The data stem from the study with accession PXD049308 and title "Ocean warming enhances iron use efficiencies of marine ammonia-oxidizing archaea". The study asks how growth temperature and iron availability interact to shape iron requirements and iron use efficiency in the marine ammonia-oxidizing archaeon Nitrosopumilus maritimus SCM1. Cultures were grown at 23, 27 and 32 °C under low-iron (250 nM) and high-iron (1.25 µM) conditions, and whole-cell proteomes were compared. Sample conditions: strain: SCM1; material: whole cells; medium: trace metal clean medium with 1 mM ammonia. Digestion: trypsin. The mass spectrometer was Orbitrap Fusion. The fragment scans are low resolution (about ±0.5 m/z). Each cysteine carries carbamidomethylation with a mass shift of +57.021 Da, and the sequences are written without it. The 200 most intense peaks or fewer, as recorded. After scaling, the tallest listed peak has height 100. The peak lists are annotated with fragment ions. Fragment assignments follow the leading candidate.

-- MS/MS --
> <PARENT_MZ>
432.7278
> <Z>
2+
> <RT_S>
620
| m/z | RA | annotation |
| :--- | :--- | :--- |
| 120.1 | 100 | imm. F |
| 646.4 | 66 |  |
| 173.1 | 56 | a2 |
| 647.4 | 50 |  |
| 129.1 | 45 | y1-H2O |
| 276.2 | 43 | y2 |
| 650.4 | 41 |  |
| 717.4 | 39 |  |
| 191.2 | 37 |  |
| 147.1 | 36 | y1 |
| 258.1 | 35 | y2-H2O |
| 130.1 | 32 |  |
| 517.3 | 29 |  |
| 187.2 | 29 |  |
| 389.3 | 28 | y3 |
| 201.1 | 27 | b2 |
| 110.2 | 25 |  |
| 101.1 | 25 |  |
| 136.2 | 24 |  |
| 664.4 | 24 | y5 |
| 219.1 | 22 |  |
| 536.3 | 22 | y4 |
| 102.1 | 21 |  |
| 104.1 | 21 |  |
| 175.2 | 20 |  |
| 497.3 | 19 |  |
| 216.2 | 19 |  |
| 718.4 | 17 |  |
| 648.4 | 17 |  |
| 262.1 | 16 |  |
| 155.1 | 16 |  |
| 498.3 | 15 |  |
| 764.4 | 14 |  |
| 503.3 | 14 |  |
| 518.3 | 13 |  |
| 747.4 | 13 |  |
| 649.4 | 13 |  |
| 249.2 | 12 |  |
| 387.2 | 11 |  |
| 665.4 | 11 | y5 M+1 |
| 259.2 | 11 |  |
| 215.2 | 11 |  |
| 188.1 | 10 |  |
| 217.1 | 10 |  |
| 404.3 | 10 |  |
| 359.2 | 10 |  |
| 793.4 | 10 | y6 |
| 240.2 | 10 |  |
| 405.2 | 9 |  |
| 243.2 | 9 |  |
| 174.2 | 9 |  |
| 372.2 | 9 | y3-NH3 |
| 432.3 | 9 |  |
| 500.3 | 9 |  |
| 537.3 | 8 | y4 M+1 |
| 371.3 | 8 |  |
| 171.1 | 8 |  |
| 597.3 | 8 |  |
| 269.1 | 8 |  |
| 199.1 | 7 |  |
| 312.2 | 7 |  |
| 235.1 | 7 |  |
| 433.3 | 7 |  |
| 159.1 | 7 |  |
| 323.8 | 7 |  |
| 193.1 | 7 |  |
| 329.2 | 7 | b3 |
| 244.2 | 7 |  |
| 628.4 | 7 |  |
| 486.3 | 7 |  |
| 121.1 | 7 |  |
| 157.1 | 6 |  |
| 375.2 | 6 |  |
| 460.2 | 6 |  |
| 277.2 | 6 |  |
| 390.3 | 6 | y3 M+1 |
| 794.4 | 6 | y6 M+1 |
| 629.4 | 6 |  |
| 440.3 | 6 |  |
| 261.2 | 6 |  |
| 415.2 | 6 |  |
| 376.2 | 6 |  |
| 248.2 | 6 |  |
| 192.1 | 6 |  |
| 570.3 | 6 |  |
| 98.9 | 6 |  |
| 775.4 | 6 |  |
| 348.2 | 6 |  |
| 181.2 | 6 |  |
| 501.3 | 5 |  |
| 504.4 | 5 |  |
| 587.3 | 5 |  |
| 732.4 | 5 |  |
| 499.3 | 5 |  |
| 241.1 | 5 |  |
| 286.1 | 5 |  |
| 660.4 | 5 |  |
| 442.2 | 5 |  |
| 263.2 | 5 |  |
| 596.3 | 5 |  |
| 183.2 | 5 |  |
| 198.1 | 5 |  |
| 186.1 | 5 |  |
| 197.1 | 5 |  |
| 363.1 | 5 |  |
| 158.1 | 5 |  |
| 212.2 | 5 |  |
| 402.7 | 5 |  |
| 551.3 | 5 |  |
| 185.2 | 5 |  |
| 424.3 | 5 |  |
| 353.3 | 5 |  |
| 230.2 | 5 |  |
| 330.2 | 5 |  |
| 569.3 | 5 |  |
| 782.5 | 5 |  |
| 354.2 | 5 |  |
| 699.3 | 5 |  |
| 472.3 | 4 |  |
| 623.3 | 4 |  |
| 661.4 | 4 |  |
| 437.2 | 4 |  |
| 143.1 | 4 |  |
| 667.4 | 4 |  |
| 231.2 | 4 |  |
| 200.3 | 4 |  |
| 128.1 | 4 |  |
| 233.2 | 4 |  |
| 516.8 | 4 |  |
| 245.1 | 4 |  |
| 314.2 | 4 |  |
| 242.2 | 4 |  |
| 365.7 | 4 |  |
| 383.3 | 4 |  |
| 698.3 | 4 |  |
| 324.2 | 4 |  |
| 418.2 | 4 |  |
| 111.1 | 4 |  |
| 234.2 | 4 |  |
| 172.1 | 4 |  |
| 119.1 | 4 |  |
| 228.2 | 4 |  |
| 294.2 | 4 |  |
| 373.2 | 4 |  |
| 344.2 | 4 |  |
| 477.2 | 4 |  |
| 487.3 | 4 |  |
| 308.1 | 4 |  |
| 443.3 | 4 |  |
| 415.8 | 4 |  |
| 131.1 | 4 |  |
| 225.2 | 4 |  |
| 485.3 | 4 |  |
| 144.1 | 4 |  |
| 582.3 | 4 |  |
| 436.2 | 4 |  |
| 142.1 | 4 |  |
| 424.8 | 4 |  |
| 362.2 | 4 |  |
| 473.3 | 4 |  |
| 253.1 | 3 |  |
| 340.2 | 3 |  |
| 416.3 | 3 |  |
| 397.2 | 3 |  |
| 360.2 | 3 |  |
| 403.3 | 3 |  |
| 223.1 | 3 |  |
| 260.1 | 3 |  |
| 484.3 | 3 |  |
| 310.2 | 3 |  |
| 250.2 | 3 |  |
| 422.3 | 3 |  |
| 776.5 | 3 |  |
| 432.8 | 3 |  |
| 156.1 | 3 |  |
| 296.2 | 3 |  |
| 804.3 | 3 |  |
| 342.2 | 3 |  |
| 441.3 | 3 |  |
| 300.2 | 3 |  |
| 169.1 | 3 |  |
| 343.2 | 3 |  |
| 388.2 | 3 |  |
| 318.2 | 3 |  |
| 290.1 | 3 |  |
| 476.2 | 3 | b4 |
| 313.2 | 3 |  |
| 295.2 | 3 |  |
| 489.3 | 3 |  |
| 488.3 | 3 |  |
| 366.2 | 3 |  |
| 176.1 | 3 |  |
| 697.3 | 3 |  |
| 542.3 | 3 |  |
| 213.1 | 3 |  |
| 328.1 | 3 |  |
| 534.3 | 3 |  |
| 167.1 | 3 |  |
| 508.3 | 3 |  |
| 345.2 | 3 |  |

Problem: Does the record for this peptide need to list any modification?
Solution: No reportable modification.

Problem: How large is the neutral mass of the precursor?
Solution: That works out to 863.441 Da: (m/z − 1.00728) × 2.

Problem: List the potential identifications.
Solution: AEQFLEK
Assignment confidence: 99%
Other contenders: n/a